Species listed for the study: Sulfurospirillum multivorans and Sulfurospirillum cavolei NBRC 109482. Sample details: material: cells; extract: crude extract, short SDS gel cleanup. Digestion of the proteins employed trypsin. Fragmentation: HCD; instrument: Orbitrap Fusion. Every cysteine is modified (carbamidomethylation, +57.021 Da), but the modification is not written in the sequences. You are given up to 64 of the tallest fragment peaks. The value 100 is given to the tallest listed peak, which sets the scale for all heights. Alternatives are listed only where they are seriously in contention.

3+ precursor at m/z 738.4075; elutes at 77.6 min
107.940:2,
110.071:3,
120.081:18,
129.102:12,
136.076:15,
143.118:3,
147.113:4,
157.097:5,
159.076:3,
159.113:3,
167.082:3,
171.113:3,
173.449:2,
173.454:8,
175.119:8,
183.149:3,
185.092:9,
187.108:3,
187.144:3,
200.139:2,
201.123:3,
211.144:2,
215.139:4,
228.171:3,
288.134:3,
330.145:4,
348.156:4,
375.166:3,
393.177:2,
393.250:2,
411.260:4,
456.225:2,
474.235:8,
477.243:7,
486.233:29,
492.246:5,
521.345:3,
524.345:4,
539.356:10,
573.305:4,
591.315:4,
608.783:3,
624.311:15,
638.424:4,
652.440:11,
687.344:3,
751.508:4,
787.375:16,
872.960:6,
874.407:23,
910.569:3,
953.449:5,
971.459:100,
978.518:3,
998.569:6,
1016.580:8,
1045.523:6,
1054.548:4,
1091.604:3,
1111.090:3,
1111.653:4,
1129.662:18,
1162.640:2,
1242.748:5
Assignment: ASFSVVKPLSLIPSYFSNTR (very strong, 99%)
Modifications: none
Formula: C103H161N25O29
Calculated mass: 2212.1892 Da
Bond coverage: 12 of 19
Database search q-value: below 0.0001
Protein match: Pyridoxamine 5'-phosphate oxidase (SMUL_1270, A0AA86AKT5)
Protein positions: 68-87
Species: Sulfurospirillum multivorans
Fragment annotation: immonium F (120.081); immonium Y (136.076); int PS-CO (157.097); b2 (159.076); int SV-CO (159.113); int PS-H2O (167.082); y1 (175.119); int PL-CO (183.149); int PS (185.092); int SV (187.108); int LS (201.123); int PL (211.144); int VK (228.171); b3-H2O (288.134); int PSY-H2O (330.145); int PSY (348.156); b4-H2O (375.166); b4 (393.177); int PLSL (411.260); b5-H2O (474.235); y4 (477.243); y8++ (486.233); b5 (492.246); int PLSLI (524.345); b6-H2O (573.305); b6 (591.315); y5 (624.311); y6 (787.375); y7 (874.407); y8-H2O (953.449); y8 (971.459); b10-H2O (998.569); b10 (1016.580); b11-H2O (1111.653); b11 (1129.662); b12 (1242.748)